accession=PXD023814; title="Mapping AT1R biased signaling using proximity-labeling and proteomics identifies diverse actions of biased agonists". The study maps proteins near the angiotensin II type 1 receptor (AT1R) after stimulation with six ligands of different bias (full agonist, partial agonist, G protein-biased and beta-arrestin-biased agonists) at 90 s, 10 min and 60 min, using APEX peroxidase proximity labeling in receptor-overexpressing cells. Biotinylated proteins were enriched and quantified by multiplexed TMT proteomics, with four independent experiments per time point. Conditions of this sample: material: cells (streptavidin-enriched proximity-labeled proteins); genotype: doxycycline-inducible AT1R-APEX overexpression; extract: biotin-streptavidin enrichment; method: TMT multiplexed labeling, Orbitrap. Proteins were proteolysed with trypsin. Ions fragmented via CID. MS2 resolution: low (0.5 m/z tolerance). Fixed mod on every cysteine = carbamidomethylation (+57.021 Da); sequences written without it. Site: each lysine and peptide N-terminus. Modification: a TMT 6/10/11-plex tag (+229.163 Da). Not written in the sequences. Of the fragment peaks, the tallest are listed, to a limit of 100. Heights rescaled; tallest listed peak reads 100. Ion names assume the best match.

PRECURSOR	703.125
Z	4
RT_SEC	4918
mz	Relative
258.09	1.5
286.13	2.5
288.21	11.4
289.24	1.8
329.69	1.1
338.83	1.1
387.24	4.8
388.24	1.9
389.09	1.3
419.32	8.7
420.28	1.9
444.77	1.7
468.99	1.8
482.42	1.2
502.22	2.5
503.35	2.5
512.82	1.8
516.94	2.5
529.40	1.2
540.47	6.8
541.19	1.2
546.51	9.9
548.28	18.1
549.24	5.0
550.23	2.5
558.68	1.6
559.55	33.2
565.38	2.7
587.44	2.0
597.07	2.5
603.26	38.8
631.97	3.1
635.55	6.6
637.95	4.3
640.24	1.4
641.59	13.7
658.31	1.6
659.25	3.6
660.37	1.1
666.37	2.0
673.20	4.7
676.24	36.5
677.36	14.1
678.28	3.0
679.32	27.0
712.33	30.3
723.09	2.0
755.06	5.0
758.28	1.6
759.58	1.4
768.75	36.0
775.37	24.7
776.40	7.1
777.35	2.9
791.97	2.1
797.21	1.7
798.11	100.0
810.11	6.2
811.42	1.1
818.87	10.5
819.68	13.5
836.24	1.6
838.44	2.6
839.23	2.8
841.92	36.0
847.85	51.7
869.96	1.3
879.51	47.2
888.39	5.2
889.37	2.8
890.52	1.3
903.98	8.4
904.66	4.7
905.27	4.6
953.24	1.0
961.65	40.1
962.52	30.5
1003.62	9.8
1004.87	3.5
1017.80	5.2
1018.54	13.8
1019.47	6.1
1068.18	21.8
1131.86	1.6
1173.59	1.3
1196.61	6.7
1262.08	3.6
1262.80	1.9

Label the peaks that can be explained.
288.21: y2 +IR; 419.32: y3 +M; 548.28: y4 +E; 676.24: y5 +Q; 775.37: y6 +V; 888.39: y7 +L; 1003.62: y8 +D; 502.22: y8++; 587.44: y10++ +GL; 637.95: y11++ +T; 516.94: b7++; 631.97: b9++ +TE; 712.33: b10++ +C; 768.75: b11++ +I; 818.87: b12++ +T; 847.85: b13++ +G; 903.98: b14++ +L; 961.65: b15++ +D; 1018.54: b16++ +L; 659.25: y5-NH3; 420.28: y3 13C; 549.24: y4 13C; 660.37: y5-NH3 13C; 677.36: y5 13C; 776.40: y6 13C

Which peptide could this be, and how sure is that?
LQVEHPVTECITGLDLVQEMIR
How sure: confident, 99%

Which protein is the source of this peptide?
Propionyl-CoA carboxylase alpha chain, mitochondrial (PCCA, P05165), residues 354 to 375.

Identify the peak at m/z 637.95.
m/z 637.95 represents y11++, namely the last 11 residues (TGLDLVQEMIR), charge 2+.